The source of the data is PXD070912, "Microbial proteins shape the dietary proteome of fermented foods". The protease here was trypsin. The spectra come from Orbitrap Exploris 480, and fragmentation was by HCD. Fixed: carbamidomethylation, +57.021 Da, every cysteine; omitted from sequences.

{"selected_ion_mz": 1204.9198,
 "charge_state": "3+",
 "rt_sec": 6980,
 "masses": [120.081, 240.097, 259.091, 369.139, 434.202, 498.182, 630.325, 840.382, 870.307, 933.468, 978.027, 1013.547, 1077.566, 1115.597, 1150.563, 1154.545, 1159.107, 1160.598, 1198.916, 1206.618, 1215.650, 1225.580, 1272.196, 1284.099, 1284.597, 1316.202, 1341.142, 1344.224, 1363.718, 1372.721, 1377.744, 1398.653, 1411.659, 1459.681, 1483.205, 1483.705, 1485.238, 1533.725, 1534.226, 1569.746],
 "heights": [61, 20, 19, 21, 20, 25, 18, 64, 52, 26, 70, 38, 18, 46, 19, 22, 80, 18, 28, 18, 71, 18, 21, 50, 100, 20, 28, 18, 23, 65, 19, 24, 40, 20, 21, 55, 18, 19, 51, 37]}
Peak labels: no ion series assigned
Proposed peptides: not identified